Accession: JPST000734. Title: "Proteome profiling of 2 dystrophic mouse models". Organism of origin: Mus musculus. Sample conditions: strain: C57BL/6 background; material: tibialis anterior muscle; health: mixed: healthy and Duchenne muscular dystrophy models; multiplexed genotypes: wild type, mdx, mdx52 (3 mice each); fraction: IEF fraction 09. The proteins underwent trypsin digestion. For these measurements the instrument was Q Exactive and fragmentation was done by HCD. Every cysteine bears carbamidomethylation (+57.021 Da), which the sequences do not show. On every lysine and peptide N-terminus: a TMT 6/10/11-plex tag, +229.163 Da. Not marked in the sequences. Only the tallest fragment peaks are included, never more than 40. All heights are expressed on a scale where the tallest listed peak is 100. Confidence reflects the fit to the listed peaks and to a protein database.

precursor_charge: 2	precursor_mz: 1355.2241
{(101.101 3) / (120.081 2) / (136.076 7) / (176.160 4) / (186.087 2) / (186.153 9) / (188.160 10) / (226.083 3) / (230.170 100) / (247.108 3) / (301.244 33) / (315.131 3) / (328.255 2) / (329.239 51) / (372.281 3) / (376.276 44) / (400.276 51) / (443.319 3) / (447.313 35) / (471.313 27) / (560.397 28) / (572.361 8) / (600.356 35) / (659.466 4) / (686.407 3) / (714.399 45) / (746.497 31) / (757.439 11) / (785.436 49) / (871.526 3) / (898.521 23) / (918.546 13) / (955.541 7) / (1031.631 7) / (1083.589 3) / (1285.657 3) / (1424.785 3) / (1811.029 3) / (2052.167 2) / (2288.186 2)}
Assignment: VAAENAIGQSDYTEIGDSVLAK
Reliability: 99%
Also possible: none in contention
Mods: only the fixed ones
Molecular formula: C112[13C]8H195N27[15N]2O41
Monoisotopic mass: 2708.4274 Da
Error: +2.3 ppm
Matched intensity: 93%
Cleavages seen: 16 of 21
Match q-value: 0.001
Protein match: Titin (Ttn, A2ASS6)
Species: Mus musculus
Observed mass: 2708.434 Da
Peak labels: 376.28 y(1) | 447.31 y(2) | 560.40 y(3) | 659.47 y(4) | 746.50 y(5) | 918.55 y(7) | 1031.63 y(8) | 1424.79 y(11) | 329.24 b(1) | 400.28 b(2) | 471.31 b(3) | 600.36 b(4) | 714.40 b(5) | 785.44 b(6) | 898.52 b(7) | 955.54 b(8) | 1285.66 b(11) | 301.24 a(1) | 372.28 a(2) | 443.32 a(3) | 572.36 a(4) | 686.41 a(5) | 757.44 a(6) | 186.09 int(NA) | 315.13 int(AEN) | 136.08 immonium Y | 230.17 cleaved tag